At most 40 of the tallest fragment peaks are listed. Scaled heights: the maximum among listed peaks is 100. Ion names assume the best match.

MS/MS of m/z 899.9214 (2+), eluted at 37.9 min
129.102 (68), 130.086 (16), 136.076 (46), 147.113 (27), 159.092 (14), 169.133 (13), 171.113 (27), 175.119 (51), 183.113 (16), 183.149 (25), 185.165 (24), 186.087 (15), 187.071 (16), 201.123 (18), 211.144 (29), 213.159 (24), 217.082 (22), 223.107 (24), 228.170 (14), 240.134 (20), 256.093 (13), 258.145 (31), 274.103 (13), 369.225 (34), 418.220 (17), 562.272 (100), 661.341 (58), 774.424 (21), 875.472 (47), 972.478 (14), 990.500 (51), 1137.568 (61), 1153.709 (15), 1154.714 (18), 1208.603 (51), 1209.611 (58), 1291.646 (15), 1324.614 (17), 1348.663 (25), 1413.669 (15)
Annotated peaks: 175.119 = y1 +R, 418.220 = y3 +GW, 562.272 = y5 +GS, 661.341 = y6 +V, 774.424 = y7 +I, 875.472 = y8 +T, 990.500 = y9 +D, 1137.568 = y10 +F, 1208.603 = y11 +A, 171.113 = b2 +LG, 258.145 = b3 +S, 1291.646 = y12-64, 1348.663 = y13-64, 240.134 = b3-18, 185.165 = IV-28 internal, 187.071 = EG internal, 213.159 = IV internal, 217.082 = SE internal, 256.093 = GSE-18 internal, 274.103 = GSE internal, 159.092 = imm(W), 1209.611 = y11 isotope
Potential peptides:
1) LGSEGM[Oxidation]AFDTIVGSGWR [99%]
Error: -4.1 ppm
Matched intensity: 64%
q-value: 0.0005
Taxon: Coprothermobacter proteolyticus
Observed mass: 1797.828 Da
Residues whose order the peaks leave open: L1-G2, E4-M6, G13-S14, G15-W16

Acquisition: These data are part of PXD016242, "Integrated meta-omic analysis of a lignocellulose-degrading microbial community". Cells separated from substrate by centrifugation, bead-beating lysis, SDS-PAGE with each lane cut into 16 slices, in-gel trypsin digestion, C18 desalting; nanoLC-MS/MS on Q Exactive, 90 min gradient, data-dependent top-10, label-free quantification. Experimental condition: organism: SEM1b microbial consortium (Ruminiclostridium thermocellum, Coprothermobacter proteolyticus, Methanothermobacter thermautotrophicus and others); material: cells from culture; medium: spruce cellulose medium; time: 13 h. Enzymatic digestion was performed using trypsin. Peptides were fragmented with HCD and the spectra were recorded on Q Exactive.